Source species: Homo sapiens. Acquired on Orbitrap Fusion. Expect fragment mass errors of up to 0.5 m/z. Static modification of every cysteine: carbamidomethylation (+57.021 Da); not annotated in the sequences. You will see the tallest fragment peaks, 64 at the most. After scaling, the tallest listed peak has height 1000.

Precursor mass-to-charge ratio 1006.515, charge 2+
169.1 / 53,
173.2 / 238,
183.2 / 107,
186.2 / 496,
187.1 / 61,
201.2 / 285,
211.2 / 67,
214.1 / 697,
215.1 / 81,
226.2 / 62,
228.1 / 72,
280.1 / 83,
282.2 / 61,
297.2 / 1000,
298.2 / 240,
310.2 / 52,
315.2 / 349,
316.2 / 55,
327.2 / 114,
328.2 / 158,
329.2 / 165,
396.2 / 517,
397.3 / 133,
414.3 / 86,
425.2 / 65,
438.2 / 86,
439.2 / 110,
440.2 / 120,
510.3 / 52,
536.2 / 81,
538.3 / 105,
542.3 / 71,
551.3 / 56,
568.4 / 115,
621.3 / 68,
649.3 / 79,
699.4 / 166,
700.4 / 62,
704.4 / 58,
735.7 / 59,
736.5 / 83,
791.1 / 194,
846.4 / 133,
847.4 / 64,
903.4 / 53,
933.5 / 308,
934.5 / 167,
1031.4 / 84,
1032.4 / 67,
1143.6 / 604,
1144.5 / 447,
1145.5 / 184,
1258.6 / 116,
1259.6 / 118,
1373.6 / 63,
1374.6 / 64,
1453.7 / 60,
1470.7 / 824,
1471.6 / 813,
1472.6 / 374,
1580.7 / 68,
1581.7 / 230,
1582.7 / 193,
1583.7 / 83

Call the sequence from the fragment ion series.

Precursor m/z 1006.515, charge 2+, neutral mass 2011.015 Da.

With water plus a proton (19.018) as the starting point, the y ladder from the C-terminus reads:
y? 226.2: +207.2 = a gap of unknown composition
y? 327.2: +101.0 = T
y? 440.2: +113.0 = L/I
y? 568.4: +128.2 = K/Q
y? 699.4: +131.0 = M
y? 846.4: +147.0 = F
y? 933.5: +87.1 = S
y? 1143.6: +210.1 = a gap that may be L/I + P (this step gives no order)
y? 1258.6: +115.0 = D
y? 1373.6: +115.0 = D
y? 1470.7: +97.1 = P
What is left from the last y ion to MH+: 541.3 = a gap of unknown composition

b ladder, read from the N-terminal end, beginning with a proton (1.007):
b2 214.1: +213.1 = a gap that may be G + R, or N + V (this step gives no order)
b3 315.2: +101.1 = T
b4 414.3: +99.1 = V
b5 542.3: +128.0 = K/Q

These steps get as far as (213.1 Da)TV(K/Q)PDD(210.1 Da)SFM(K/Q)LT(207.2 Da), leaving the gaps open. Any L could be I.

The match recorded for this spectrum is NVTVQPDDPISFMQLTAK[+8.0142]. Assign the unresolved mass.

Gap 213.1 -> NV (213.111)
Gap 210.1 -> PI (210.137)
Gap 207.2 -> AK[+8.0142] (207.146)
Calculated mass 2011.018 Da; observed 2011.015 Da.

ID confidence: 0.99
Fragment matches:
| m/z | ion |
|---|---|
| 226.2 | y2 |
| 327.2 | y3 |
| 440.2 | y4 |
| 568.4 | y5 |
| 699.4 | y6 |
| 846.4 | y7 |
| 933.5 | y8 |
| 1143.6 | y10 |
| 1258.6 | y11 |
| 1373.6 | y12 |
| 1470.7 | y13 |
| 735.7 | y13++ |
| 214.1 | b2 |
| 315.2 | b3 |
| 414.3 | b4 |
| 542.3 | b5 |
| 310.2 | y3-NH3 |
| 551.3 | y5-NH3 |
| 1453.7 | y13-NH3 |
| 1580.7 | y14-H2O |
| 1581.7 | y14-NH3 |
| 297.2 | b3-H2O |
| 396.2 | b4-H2O |
| 621.3 | b6-H2O |
| 186.2 | a2 |
| 700.4 | y6 iso1 |
| 847.4 | y7 iso1 |
| 934.5 | y8 iso1 |
| 1144.5 | y10 iso1 |
| 1374.6 | y12 iso1 |
| 1471.6 | y13 iso1 |
| 1582.7 | y14-NH3 iso1 |